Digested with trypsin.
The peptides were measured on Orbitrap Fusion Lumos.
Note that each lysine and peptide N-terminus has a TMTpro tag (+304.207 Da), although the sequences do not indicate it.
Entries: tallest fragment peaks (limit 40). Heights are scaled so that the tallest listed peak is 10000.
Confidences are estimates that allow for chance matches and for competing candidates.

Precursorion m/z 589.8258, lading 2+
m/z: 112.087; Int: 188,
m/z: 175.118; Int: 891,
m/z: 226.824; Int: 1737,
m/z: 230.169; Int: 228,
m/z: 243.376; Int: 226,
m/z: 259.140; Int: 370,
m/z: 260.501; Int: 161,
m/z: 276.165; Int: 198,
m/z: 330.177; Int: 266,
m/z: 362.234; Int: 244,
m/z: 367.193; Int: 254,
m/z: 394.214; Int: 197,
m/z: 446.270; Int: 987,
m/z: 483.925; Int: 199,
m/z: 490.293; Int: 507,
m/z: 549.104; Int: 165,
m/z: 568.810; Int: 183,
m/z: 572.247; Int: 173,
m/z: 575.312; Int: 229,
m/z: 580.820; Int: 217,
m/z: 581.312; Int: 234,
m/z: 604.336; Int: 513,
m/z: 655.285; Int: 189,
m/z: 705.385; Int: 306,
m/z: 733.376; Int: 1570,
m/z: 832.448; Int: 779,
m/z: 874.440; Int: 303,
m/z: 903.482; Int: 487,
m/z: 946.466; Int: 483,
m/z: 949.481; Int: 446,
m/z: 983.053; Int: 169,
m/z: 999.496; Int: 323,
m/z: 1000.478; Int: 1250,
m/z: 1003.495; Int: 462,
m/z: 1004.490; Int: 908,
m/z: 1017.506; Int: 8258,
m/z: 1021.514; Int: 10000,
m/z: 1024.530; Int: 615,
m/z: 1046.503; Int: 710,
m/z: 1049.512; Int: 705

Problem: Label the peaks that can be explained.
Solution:
| m/z | ion |
|---|---|
| 112.087 | immonium R-NH3 |
| 175.118 | y1 |
| 259.140 | y2-NH3 |
| 276.165 | y2 |
| 330.177 | y3-NH3 |
| 362.234 | b1 |
| 446.270 | y4 |
| 490.293 | b2 |
| 575.312 | y5 |
| 580.820 | prec-H2O++ |
| 581.312 | prec-NH3++ |
| 604.336 | b3 |
| 705.385 | a4 |
| 733.376 | b4 |
| 832.448 | b5 |
| 903.482 | b6 |

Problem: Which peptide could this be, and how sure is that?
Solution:
1. GQNEVATR [99%]

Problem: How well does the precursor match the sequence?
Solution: The error is -0.5 ppm, given a calculated m/z of 589.8261.

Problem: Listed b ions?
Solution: b1, b2, b3, b4, b5 and b6.